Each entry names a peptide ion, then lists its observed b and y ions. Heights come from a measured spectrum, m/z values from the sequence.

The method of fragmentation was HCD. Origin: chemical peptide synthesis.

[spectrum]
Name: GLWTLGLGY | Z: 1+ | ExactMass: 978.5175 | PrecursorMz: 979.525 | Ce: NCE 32
m/z (Th)	Int.	assignment
171.113	0.42	b2
182.081	0.11	y1
239.103	0.44	y2
352.187	0.15	y3
357.192	0.68	b3
458.240	1.00	b4
522.292	0.19	y5
571.324	0.25	b5
623.340	0.08	y6
628.345	0.52	b6
741.429	0.27	b7
798.451	0.09	b8

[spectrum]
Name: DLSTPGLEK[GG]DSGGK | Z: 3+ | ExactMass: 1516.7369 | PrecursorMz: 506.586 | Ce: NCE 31
m/z (Th)	Int.	assignment
147.113	0.02	y1
229.118	0.11	b2
261.156	0.01	y3
316.150	0.02	b3
348.188	0.07	y4
353.180	0.02	y6^2
463.215	0.04	y5
502.754	0.01	y9^2
551.280	1.00	y10^2
601.804	0.07	y11^2
645.320	0.06	y12^2
705.353	0.05	y6
834.395	0.07	y7
947.479	0.03	y8
1004.501	0.07	y9
1101.553	0.09	y10

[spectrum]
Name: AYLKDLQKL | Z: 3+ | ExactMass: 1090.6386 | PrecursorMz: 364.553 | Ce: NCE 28
m/z (Th)	Int.	assignment
132.102	0.17	y1
235.108	0.23	b2
260.197	0.63	y2
372.734	0.72	y6^2
388.255	0.17	y3
429.276	0.80	y7^2
501.340	0.22	y4
510.808	0.33	y8^2
591.314	0.05	b5
616.366	1.00	y5
744.461	0.96	y6
857.545	0.12	y7

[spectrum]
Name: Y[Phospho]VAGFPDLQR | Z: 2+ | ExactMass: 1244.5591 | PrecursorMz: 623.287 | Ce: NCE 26
m/z (Th)	Int.	assignment
175.119	0.03	y1
303.178	0.03	y2
314.674	0.05	y5^2
343.105	0.38	b2
388.208	0.03	y6^2
414.142	0.17	b3
416.262	0.06	y3
452.238	0.03	y8^2
471.164	0.12	b4
531.289	0.03	y4
618.232	0.13	b5
628.341	1.00	y5
775.410	0.14	y6
832.431	0.49	y7
903.468	0.65	y8

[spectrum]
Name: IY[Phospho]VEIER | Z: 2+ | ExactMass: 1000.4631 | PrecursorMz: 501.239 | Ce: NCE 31
m/z (Th)	Int.	assignment
175.119	0.21	y1
304.162	0.10	y2
357.121	0.60	b2
417.246	0.20	y3
444.697	0.02	y6^2
456.189	0.08	b3
546.288	0.32	y4
585.232	0.08	b4
645.357	1.00	y5
888.386	0.97	y6

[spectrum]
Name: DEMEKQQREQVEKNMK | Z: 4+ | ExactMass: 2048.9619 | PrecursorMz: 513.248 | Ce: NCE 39
m/z (Th)	Int.	assignment
147.113	1.00	y1
245.077	0.83	b2
278.153	0.28	y2
392.196	0.51	y3
515.944	0.14	y12^3
520.291	0.23	y4
581.306	0.15	y9^2
602.638	0.23	y14^3
645.335	0.22	y10^2
649.334	0.28	y5
709.364	0.47	y11^2
748.402	0.09	y6
773.412	0.32	y12^2
837.933	0.12	y13^2

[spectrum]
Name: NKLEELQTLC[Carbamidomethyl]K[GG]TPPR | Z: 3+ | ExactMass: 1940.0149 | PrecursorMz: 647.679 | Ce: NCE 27
m/z (Th)	Int.	assignment
175.119	0.09	y1
185.116	0.03	y3^2
243.145	0.18	b2
272.172	0.10	y2
307.661	0.01	b5^2
356.229	0.16	b3
356.709	0.06	y5^2
364.203	0.02	b6^2
369.224	1.00	y3
428.232	0.06	b7^2
436.724	0.19	y6^2
470.272	0.44	y4
478.756	0.11	b8^2
485.272	0.11	b4
493.266	0.09	y7^2
543.790	0.09	y8^2
607.819	0.04	y9^2
614.314	0.16	b5
615.313	0.04	b10^2
664.361	0.07	y10^2
712.410	0.32	y5
727.398	0.19	b6
728.882	0.06	y11^2
736.382	0.08	b11^2
786.906	0.09	b12^2
793.404	0.16	y12^2
835.433	0.02	b13^2
849.946	0.24	y13^2
855.457	0.18	b7
872.441	0.84	y6
913.993	0.03	y14^2
956.505	0.21	b8
985.525	0.26	y7
1069.589	0.14	b9
1086.572	0.31	y8
1214.631	0.08	y9
1229.620	0.06	b10
1327.715	0.02	y10